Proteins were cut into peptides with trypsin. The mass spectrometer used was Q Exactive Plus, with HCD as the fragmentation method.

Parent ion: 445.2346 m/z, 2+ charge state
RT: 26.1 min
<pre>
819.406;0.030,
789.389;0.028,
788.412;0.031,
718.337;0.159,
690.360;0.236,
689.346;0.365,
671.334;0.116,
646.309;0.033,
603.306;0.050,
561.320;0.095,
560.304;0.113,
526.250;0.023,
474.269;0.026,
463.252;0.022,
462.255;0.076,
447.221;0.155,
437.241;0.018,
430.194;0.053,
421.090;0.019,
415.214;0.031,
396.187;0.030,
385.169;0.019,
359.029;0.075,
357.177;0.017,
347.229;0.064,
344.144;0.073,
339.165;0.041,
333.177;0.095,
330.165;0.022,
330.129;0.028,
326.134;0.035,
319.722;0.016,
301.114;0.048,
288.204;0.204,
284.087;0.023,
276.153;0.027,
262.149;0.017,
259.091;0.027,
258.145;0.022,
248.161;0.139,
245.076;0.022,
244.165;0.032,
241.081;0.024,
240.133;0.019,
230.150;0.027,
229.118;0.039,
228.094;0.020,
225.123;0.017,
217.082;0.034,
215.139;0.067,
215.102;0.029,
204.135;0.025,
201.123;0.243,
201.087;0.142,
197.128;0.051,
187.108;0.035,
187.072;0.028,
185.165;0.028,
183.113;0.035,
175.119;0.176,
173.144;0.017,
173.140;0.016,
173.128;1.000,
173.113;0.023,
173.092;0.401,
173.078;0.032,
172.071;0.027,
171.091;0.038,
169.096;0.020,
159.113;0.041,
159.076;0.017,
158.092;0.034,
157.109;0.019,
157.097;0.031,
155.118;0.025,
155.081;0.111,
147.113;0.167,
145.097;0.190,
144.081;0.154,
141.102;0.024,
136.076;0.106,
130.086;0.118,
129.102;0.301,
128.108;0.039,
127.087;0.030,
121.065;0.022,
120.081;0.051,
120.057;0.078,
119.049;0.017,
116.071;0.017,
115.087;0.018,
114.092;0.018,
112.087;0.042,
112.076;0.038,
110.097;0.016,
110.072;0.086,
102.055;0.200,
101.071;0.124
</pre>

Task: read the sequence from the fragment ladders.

The precursor sits at m/z 445.2346 with charge 2+, so the neutral mass is 888.455 Da.

Reading the y ions from the C-terminus, with water plus a proton (19.018) as the start:
y1 147.113: +128.095 = K
y2 276.153: +129.040 = E
y3 333.177: +57.024 = G
y4 447.221: +114.044 = N
y5 560.304: +113.083 = L/I
y6 689.346: +129.042 = E
y7 788.412: +99.066 = V
MH+ - last y ion: 101.05 = T

We read the b series from the N-terminus, starting from a proton (1.007):
b2 201.123: +200.116 = a gap consistent with L/I + S, or T + V
b3 330.165: +129.042 = E

The match is the peptide TVEINGEK. Its calculated mass is 888.455 Da. Caveat: nothing in these steps tells L from I.

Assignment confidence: secure, 99%
Peak annotations: 102.06 immonium E, 129.10 y1-H2O, 130.09 y1-NH3, 147.11 y1, 173.13 a2, 183.11 b2-H2O, 201.12 b2, 258.15 y2-H2O, 276.15 y2, 301.11 NGE internal, 330.17 b3, 333.18 y3, 339.17 EIN-H2O internal, 357.18 EIN internal, 430.19 y4-NH3, 447.22 y4, 560.30 y5, 671.33 y6-H2O, 689.35 y6, 788.41 y7